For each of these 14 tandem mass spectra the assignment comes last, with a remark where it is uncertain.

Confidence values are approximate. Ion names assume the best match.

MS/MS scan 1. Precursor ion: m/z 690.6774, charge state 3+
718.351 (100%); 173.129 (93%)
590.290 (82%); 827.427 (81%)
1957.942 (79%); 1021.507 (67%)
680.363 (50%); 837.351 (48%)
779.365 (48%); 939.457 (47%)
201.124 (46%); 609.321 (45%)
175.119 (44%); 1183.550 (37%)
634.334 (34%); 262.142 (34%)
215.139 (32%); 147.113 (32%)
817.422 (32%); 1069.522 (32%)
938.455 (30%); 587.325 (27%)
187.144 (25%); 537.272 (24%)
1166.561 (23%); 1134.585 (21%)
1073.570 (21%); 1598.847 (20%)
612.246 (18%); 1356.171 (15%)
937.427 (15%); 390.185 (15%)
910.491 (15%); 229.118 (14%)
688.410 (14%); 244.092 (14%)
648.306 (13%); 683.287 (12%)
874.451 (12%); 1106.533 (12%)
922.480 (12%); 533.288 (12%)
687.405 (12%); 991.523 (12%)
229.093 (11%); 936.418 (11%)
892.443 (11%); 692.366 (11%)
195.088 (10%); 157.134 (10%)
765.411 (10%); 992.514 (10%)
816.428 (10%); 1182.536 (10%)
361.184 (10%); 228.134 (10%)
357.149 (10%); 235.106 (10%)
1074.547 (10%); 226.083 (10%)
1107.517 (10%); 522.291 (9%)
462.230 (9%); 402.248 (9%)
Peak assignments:
718.351	y7
590.290	y6
1021.507	y10
837.351	b10
175.119	y1
817.422	y8
938.455	y20^2+
1134.585	y11
244.092	internal-GEG
1106.533	b13
936.418	b11
195.088	b2
361.184	y3
226.083	internal-GEG-H2O
462.230	y4
Shortlist:
1) GHLGDGEGGGVLGFVQGATGER | 0.90

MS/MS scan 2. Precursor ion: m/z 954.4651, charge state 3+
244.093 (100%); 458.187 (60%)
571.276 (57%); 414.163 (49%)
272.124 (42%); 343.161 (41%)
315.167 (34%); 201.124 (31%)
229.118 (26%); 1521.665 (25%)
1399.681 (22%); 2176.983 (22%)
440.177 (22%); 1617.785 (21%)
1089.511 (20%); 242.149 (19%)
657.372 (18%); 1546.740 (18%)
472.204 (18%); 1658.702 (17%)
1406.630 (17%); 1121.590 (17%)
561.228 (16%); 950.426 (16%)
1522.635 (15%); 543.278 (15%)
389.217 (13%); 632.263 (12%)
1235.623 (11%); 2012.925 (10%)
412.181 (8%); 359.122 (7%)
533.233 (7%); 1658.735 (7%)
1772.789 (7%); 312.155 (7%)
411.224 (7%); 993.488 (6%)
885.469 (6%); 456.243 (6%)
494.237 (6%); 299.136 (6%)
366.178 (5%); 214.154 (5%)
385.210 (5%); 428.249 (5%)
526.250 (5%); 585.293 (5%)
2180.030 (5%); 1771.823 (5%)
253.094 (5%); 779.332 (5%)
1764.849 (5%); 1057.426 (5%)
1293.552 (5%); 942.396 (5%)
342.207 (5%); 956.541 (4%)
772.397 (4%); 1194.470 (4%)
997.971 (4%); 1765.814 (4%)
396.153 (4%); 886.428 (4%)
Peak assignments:
244.093	b3
458.187	b5
571.276	b6
272.124	internal-GVD
343.161	b4
201.124	internal-DI-CO
229.118	internal-DI
1399.681	y11
440.177	b5-H2O
1617.785	y13
1089.511	y18^2+
242.149	internal-IQ
657.372	y5
1546.740	y12
1121.590	y9
561.228	internal-PSNDF
543.278	a6
389.217	y3-H2O
632.263	internal-PSNDFA
885.469	y7
299.136	internal-PSN
366.178	internal-FAF
214.154	internal-IQ-CO
1764.849	y14
772.397	y6
Shortlist:
1) DAGVDIIPSNDFAFYDHVLDHIQLF | 0.99

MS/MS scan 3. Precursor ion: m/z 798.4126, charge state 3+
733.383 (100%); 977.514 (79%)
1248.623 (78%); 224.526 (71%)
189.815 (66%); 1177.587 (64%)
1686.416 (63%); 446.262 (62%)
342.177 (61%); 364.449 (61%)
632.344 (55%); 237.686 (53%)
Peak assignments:
733.383	y6
977.514	y8
1248.623	y11
1177.587	y10
446.262	y4
342.177	b4
632.344	y5
Shortlist:
1) GVANPVATFWTAAEMLTWLGEK with an M+1 precursor | 0.90

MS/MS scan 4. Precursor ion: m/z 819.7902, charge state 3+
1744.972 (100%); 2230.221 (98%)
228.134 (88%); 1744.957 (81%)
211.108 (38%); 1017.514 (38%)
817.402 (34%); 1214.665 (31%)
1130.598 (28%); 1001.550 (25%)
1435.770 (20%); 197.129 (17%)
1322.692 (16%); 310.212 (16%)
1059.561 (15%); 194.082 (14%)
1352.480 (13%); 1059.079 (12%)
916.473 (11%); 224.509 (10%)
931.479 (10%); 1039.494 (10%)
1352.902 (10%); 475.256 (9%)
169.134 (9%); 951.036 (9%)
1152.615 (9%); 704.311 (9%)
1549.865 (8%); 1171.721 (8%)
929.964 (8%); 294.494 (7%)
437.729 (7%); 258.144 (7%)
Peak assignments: -
Shortlist: no confident match

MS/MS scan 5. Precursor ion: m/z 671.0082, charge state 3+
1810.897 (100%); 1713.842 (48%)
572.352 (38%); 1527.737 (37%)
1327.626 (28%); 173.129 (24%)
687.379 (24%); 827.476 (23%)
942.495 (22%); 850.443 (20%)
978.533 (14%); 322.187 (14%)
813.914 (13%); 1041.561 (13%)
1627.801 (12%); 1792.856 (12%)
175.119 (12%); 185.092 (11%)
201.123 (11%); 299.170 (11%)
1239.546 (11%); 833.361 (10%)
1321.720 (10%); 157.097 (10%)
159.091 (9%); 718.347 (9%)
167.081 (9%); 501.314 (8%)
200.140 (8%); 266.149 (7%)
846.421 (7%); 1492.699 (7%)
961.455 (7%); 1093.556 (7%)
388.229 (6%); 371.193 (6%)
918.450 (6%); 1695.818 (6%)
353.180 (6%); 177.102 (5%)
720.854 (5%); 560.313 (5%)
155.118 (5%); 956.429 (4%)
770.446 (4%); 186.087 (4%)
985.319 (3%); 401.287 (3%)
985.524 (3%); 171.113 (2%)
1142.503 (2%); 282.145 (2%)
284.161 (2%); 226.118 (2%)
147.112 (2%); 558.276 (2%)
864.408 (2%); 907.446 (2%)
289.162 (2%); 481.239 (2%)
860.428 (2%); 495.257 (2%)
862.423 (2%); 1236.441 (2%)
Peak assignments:
1810.897	y16
1713.842	y15
572.352	y5
1527.737	y13
1327.626	y11
173.129	a2
687.379	y6
850.443	y7
978.533	y8
813.914	y14^2+
175.119	y1
185.092	internal-PS
201.123	b2
157.097	internal-PS-CO
167.081	internal-PS-H2O
501.314	y4
266.149	internal-PSV-H2O
1492.699	b14-H2O
1093.556	y9
388.229	y3
371.193	internal-PSVS
918.450	b9
1695.818	y15-H2O
720.854	y12^2+
284.161	internal-PSV
289.162	y2
Shortlist:
1) VTPSVSIPDDKYDALVNR + a sodium ion in place of a proton (+21.982 Da) (site open) | 0.90

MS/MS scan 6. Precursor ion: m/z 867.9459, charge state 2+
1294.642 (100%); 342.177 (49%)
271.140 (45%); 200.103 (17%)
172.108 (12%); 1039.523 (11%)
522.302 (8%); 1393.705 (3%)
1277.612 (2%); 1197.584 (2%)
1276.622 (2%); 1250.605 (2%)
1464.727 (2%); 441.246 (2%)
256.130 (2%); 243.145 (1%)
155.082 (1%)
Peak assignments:
1294.642	y12
342.177	b4
271.140	b3
200.103	b2
172.108	a2
1039.523	y9
522.302	y4
1393.705	y13
1277.612	y12-NH3
1197.584	y11
1276.622	y12-H2O
441.246	b5
256.130	internal-PGT
243.145	a3
155.082	internal-PG
Shortlist:
1) [Carbamidomethyl]-AAAAVPGTPTGFDLYAR | 0.40

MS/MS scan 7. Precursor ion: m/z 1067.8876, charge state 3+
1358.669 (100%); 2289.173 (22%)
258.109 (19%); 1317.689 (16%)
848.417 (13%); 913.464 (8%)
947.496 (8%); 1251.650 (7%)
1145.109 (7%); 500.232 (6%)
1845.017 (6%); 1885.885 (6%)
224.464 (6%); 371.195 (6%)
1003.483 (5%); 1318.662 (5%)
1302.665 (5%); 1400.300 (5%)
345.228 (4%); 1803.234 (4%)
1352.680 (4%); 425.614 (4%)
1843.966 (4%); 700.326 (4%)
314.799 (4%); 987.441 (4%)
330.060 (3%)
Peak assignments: -
Shortlist: no peptide assigned

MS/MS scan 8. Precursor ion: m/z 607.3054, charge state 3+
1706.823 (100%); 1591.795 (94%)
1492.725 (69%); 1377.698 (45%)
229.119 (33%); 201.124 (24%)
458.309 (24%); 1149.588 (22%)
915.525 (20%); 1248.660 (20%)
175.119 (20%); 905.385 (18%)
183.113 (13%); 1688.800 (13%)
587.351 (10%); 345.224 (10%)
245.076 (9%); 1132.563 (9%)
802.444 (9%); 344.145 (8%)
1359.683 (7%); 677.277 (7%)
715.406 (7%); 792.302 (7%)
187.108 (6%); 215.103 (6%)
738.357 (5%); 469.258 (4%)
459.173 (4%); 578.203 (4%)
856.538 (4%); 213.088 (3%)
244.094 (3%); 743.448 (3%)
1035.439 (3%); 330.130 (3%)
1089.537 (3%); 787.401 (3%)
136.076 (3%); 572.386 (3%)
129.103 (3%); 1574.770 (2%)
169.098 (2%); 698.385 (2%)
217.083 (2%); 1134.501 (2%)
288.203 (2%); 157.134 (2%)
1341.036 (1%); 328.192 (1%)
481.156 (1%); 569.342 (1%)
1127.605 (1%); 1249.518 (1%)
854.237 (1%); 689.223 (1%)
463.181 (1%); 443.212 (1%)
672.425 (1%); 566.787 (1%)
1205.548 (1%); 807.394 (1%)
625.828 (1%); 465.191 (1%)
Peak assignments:
1706.823	y15
1591.795	y14
1492.725	y13
1377.698	y12
229.119	b2
201.124	a2
458.309	y4
1149.588	y10
915.525	y8
1248.660	y11
175.119	y1
905.385	b8
1688.800	y15-H2O
587.351	y5
345.224	y3
245.076	internal-DE
1132.563	y10-NH3
802.444	y7
344.145	internal-VDE
1359.683	y12-H2O
715.406	y6
187.108	internal-DV-CO
215.103	internal-DV
738.357	y13-NH3^2+
459.173	internal-DVDE
330.130	internal-DVD
787.401	y14-H2O^2+
1574.770	y14-NH3
698.385	y6-NH3
217.083	internal-DE-CO
288.203	y2
569.342	y5-H2O
463.181	internal-EVPD[Cation:Na]
443.212	b4
566.787	y10-NH3^2+
Shortlist:
1) IDVDEVPDLSQELGIR with a sodium ion in place of a proton (+21.982 Da) (unlocalised) | 0.90

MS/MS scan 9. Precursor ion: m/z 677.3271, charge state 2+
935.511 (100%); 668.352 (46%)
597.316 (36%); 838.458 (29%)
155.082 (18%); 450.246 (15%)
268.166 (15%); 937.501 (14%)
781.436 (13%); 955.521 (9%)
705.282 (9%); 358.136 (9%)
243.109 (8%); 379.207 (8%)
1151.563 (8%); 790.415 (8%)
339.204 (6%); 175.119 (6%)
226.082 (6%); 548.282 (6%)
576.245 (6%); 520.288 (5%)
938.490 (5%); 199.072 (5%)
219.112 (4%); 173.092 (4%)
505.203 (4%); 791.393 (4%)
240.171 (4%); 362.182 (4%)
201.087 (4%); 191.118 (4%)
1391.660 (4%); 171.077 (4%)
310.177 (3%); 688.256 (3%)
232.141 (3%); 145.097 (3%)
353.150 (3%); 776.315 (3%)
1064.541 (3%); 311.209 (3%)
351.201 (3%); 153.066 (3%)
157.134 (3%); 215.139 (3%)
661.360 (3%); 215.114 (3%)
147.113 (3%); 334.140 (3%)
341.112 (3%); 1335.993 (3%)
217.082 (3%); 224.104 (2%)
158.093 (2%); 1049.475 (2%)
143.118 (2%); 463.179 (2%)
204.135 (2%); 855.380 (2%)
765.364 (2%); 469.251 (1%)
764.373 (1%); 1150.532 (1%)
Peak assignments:
668.352	y6
597.316	y5
155.082	b2
450.246	y4
379.207	y3
175.119	y1
938.490	y9
362.182	y3-NH3
158.093	y1-NH3
765.364	y8-NH3
Shortlist:
1) PGTC[Carbamidomethyl]RGGAFAGFR | 0.98

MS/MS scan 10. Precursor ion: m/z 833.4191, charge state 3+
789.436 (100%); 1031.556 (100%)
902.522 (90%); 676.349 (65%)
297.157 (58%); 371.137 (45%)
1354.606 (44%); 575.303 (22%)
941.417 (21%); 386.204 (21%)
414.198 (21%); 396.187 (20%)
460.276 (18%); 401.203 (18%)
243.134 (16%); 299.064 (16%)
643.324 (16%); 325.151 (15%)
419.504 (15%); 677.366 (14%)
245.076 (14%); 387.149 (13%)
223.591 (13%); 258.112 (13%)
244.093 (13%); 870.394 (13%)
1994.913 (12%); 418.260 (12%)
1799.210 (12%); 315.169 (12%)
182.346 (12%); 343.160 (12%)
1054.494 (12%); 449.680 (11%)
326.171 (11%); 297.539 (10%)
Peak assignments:
789.436	y7
1031.556	y9
902.522	y8
676.349	y6
1354.606	b14
575.303	y5
386.204	a5
414.198	b5
396.187	b5-H2O
460.276	y4
401.203	internal-ITDA
243.134	internal-LE
325.151	b4-H2O
245.076	internal-DE
387.149	internal-ADEA
244.093	b3
343.160	b4
326.171	internal-PDI
Shortlist:
1) EGGVAPDIQTADEALELITDAIEK | 0.90

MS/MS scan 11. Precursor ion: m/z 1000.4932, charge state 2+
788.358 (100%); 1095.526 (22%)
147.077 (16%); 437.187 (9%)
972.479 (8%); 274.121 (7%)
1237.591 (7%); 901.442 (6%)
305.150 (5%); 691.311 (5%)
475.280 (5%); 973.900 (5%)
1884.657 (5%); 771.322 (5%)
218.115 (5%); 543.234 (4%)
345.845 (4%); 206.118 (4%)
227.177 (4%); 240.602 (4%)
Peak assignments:
788.358	y7
972.479	y9
901.442	y8
691.311	y6
771.322	y7-NH3
Shortlist:
1) FLTFEEFLAIPPC[Carbamidomethyl]TEGK with an M+1 precursor | 0.90

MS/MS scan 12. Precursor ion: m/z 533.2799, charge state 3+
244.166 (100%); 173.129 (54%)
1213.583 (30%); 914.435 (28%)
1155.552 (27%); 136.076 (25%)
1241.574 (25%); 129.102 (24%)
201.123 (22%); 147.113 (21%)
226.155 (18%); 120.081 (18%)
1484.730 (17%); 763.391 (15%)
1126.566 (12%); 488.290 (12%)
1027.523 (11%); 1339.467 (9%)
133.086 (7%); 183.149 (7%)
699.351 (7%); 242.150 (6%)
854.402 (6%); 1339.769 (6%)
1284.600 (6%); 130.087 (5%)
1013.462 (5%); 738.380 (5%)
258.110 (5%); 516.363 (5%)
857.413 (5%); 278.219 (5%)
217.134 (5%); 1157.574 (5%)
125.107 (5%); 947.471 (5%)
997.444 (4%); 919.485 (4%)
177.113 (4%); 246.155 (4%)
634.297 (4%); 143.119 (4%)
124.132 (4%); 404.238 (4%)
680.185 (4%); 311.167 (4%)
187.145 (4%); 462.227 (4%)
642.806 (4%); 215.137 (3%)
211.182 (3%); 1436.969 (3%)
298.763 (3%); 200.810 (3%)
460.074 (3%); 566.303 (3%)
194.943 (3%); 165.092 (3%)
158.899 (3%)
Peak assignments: -
Shortlist: no peptide assigned

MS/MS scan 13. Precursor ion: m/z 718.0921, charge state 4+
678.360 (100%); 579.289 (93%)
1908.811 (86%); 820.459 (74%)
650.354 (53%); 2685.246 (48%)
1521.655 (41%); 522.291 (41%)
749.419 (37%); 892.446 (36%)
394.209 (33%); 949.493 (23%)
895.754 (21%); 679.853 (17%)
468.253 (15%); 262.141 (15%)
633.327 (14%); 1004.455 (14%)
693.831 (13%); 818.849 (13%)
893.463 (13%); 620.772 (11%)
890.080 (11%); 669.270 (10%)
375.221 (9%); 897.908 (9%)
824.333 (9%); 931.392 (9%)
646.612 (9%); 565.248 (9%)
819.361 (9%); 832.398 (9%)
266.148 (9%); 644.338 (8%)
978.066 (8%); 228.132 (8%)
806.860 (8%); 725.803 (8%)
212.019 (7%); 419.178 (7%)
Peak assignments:
579.289	internal-PPAQGQ
1908.811	y16
820.459	y7
650.354	y5
2685.246	y24
1521.655	b14
522.291	y4
749.419	y6
394.209	internal-PPAQ
949.493	y8
262.141	y2
633.327	y5-NH3
1004.455	y17^2+
375.221	y3
266.148	internal-APP
Shortlist:
1) IAPPAQGQVVDYEDLANTEAVQFLDK, carrying a calcium ion in place of two protons (+37.947 Da) at an undetermined site | 0.40

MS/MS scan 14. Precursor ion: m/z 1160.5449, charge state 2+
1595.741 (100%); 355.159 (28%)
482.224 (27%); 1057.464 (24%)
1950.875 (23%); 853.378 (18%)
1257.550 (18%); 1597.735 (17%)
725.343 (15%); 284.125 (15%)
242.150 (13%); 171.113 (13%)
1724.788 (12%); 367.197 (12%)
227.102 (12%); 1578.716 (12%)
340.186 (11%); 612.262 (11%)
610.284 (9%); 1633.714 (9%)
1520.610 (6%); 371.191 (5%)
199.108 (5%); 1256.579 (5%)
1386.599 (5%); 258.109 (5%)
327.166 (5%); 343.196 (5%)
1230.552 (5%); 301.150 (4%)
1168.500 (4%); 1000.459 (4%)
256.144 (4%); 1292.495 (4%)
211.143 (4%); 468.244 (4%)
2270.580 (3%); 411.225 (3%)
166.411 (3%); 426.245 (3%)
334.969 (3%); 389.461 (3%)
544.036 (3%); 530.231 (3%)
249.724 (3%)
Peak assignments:
1595.741	y14
355.159	internal-GAEP
482.224	y4
1057.464	y9
853.378	y7
725.343	b8
284.125	internal-PEG
242.150	b3
171.113	b2
367.197	y3
227.102	internal-EP
1578.716	y14-NH3
340.186	internal-PLE
610.284	y5
371.191	b4
199.108	internal-EP-CO
1256.579	y11
258.109	internal-GAE
343.196	a4
1168.500	y10-NH3
1000.459	y8
211.143	internal-PL
468.244	b5
411.225	internal-APLE
Shortlist:
1) IGAEPEGAPLEAQGFGWQN[Deamidated]GYK | 0.99

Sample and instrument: Material from Verticillium dahliae JR2 was analysed. Enzymatic digestion was performed using trypsin. What were the spectra measured on? Q Exactive HF. Peaks come from MaxQuant's processed lists, in which most multiply charged fragments are given as 1+.